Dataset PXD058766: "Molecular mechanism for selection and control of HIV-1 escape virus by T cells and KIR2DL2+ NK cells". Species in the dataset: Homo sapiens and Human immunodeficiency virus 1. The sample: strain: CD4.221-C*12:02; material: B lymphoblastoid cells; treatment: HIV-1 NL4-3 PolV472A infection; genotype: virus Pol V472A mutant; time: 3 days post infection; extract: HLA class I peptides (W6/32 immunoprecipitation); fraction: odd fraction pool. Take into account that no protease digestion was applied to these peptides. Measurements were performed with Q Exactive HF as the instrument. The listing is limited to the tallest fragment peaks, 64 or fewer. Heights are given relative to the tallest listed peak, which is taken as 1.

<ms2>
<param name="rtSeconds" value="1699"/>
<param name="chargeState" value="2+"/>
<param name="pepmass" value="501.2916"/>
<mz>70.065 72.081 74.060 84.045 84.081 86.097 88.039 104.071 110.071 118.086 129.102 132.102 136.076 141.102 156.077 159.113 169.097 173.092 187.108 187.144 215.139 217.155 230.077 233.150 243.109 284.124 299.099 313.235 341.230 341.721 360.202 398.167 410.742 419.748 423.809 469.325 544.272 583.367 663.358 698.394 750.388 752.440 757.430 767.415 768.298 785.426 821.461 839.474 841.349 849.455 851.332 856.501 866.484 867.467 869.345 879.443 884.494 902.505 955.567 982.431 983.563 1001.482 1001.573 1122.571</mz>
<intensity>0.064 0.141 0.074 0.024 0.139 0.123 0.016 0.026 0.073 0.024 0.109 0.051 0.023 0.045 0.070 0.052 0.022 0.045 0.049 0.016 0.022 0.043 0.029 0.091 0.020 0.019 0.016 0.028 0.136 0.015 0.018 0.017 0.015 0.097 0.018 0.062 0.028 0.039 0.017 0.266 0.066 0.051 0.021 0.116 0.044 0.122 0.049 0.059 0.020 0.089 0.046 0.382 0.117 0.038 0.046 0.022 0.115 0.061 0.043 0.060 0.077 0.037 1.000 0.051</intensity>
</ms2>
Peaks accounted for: 118.086 [y1+ +V], 217.155 [y2+ +V], 341.230 [b3+ +RAI], 469.325 [b4+ +K], 583.367 [b5+ +N], 698.394 [b6+ +D], 785.426 [b7+ +S], 884.494 [b8+ +V], 767.415 [b7-H2O+], 866.484 [b8-H2O+], 867.467 [b8-NH3+], 313.235 [a3+], 757.430 [a7+], 856.501 [a8+], 1001.573 [precursor+], 72.081 [immonium V], 84.081 [immonium K-NH3], 86.097 [immonium L/I], 88.039 [immonium D]
Proposed sequence: RAIKNDSVV, probability 99%
Modifications: none; Formula: C42H76N14O14; Error: +2.1 ppm; Backbone bonds with an ion: 6 of 8; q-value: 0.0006; Source protein: T-complex protein 1 subunit eta (CCT7, Q99832); Observed mass: 1000.569 Da; Residues the ladder does not order: R1-I3